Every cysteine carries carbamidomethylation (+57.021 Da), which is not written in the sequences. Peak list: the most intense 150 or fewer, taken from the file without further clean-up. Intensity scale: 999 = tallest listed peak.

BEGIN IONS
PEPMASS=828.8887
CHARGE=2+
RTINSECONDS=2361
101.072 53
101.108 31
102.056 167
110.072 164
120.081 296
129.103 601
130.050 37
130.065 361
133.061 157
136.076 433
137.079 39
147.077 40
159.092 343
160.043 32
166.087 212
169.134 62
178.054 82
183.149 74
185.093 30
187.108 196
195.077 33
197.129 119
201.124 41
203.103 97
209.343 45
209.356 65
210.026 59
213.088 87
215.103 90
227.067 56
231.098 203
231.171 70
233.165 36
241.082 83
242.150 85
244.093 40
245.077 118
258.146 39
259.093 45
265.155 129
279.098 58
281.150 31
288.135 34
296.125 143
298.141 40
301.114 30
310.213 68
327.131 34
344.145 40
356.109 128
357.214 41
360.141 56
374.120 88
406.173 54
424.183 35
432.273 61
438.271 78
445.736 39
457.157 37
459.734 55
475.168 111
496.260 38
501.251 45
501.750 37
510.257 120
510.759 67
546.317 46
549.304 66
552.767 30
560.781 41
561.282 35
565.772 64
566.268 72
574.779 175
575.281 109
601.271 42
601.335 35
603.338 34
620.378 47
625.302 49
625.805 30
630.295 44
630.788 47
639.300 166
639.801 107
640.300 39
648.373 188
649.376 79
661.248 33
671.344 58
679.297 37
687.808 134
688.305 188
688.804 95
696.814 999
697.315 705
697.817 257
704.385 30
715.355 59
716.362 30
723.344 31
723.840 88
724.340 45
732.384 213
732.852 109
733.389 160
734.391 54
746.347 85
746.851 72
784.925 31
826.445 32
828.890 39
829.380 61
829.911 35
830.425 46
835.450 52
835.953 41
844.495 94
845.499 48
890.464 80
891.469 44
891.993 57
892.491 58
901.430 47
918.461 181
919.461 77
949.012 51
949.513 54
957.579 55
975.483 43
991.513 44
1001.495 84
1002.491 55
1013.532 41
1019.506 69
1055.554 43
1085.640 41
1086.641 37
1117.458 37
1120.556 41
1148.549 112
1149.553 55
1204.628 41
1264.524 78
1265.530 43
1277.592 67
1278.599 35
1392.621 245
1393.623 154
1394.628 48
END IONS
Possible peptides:
* KFRNGEWTEEDVF (very strong, 99%)
Mods: none
Elemental formula: C75H105N19O24
Matched intensity: 60%
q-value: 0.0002
What each peak is:
  101.108 a1
  102.056 imm(E)
  120.081 imm(F)
  159.092 imm(W)
  166.087 y1
  187.108 internal-DV-CO
  203.103 internal-TE-CO
  213.088 internal-TE-H2O
  215.103 internal-DV
  227.067 internal-ED-H2O
  231.098 internal-TE
  241.082 internal-EE-H2O
  245.077 internal-ED
  259.093 internal-EE
  265.155 y2
  288.135 internal-WT
  301.114 internal-NGE
  344.145 internal-EDV
  356.109 internal-EED-H2O
  360.141 internal-TEE
  374.120 internal-EED
  432.273 b3
  459.734 b7^2
  475.168 internal-TEED
  501.251 b8-H2O^2
  501.750 b8-H2O^2 iso1
  510.257 b8^2
  510.759 b8^2 iso1
  546.317 b4
  565.772 b9-H2O^2
  566.268 b9-NH3^2
  574.779 b9^2
  575.281 b9^2 iso1
  603.338 b5
  630.295 b10-H2O^2
  630.788 b10-NH3^2
  639.300 b10^2
  639.801 b10^2 iso1
  640.300 b10^2 iso2
  687.808 b11-H2O^2
  688.305 b11-NH3^2
  688.804 b11-NH3^2 iso1
  696.814 b11^2
  697.315 b11^2 iso1
  697.817 b11^2 iso2
  704.385 a6
  715.355 b6-NH3
  716.362 b6-NH3 iso1
  732.384 b6
  733.389 b6 iso1
  734.391 b6 iso2
  746.347 b12^2
  746.851 b12^2 iso1
  828.890 prec^2
  890.464 a7
  891.469 a7 iso1
  901.430 b7-NH3
  918.461 b7
  919.461 b7 iso1
  991.513 a8
  1001.495 b8-H2O
  1002.491 b8-H2O iso1
  1019.506 b8
  1120.556 a9
  1148.549 b9
  1149.553 b9 iso1
  1277.592 b10
  1278.599 b10 iso1
  1392.621 b11
  1393.623 b11 iso1
  1394.628 b11 iso2

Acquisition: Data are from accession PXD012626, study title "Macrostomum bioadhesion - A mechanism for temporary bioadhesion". The sample comes from Macrostomum lignano. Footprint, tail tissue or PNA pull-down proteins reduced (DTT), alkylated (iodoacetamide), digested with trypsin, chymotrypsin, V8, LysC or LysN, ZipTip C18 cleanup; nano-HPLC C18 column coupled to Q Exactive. Conditions of this sample: strain: DV1; material: tail tissue; extract: deglycosylated. Protein cleavage by Lys-N. Fragmentation by HCD; spectra measured on Q Exactive.